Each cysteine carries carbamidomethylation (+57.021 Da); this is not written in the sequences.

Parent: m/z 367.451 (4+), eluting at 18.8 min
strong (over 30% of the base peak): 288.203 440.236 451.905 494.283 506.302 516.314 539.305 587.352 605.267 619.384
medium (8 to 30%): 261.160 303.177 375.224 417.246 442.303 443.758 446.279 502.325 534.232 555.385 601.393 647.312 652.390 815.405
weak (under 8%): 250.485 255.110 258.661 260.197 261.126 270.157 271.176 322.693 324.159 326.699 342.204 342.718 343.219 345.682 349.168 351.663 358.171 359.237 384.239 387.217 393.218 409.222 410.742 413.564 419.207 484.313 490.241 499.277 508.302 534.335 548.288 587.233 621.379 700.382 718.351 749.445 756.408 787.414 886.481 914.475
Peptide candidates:
* LDRFDAPLVHQR: confident, 99%
Theoretical neutral mass: 1465.7790 Da
Matched intensity: 31%
Cleavages seen: 8 of 11
Source protein: Rieske 2Fe-2S domain-containing protein (HNV28_29990, A0A7Y4IPB6)
Residues: 310-321
Organism: Myxococcus xanthus
Neutral mass: 1465.775 Da
Stretches of unproven order: R3-D5, Q11-R12
Peak labels: 250.485 -> y6^3+, 270.157 -> y4^2+, 303.177 -> y2, 324.159 -> b5^2+, 326.699 -> y5^2+, 375.224 -> y6^2+, 410.742 -> y7^2+, 413.564 -> y10^3+, 440.236 -> y3, 451.905 -> y11^3+, 490.241 -> internal-RFDA, 534.232 -> internal-DRFD, 539.305 -> y4, 647.312 -> b5, 652.390 -> y5, 718.351 -> b6, 749.445 -> y6, 787.414 -> a7, 815.405 -> b7

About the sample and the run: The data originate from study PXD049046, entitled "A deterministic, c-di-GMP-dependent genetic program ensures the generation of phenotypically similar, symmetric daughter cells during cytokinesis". Sample from Myxococcus xanthus. Conditions of this sample: material: cells; treatment: biotin 100 µM and cephalexin 35 µg/ml; time: 4 h; medium: 1% CTT liquid medium; extract: streptavidin enrichment of biotinylated proteins, on-bead tryptic digest. Protein cleavage by trypsin. Spectra were acquired by HCD fragmentation; the instrument was Orbitrap Exploris 480.